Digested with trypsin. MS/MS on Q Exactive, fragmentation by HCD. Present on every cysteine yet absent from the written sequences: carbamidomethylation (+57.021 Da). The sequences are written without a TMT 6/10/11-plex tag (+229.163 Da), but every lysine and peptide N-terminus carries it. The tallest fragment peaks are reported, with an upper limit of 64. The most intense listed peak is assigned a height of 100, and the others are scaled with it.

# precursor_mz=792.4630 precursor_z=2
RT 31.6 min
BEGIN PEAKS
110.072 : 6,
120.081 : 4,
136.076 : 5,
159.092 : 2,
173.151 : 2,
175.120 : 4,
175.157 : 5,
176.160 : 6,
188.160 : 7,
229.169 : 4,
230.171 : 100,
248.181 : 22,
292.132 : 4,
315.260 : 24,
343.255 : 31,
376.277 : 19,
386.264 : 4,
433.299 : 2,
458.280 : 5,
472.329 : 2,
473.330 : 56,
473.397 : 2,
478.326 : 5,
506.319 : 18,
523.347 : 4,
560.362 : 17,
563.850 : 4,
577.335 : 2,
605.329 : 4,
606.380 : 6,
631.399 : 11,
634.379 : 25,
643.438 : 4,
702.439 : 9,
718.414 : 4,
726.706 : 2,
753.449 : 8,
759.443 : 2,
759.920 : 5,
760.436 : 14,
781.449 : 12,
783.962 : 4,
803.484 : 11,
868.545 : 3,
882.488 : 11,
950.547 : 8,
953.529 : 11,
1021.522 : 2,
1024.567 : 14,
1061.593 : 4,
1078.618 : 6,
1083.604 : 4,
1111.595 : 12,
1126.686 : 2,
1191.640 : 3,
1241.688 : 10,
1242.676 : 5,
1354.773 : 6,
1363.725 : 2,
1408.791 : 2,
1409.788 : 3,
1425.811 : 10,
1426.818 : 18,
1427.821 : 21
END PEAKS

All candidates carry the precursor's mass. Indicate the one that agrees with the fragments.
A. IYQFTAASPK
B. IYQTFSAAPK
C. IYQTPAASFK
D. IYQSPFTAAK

Option A. Matched b and y ion counts: 17 for A, 11 for B, 9 for C and 7 for D.

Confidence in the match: secure
Peak annotations:
y1 +K	376.28
y2 +P	473.33
y3 +S	560.36
y4 +A	631.40
y5 +A	702.44
y6 +T	803.48
y7 +F	950.55
y8 +Q	1078.62
y9 +Y	1241.69
b1 +I	343.26
b2 +Y	506.32
b3 +Q	634.38
b4 +F	781.45
b5 +T	882.49
b6 +A	953.53
b7 +A	1024.57
b8 +S	1111.60
y8-NH3	1061.59
b9-NH3	1191.64
a1	315.26
a2	478.33
a3	606.38
a4	753.45
a8	1083.60
precursor-NH3²⁺	783.96
internal-YQ	292.13
F immonium	120.08
Y immonium	136.08
tag ion	230.17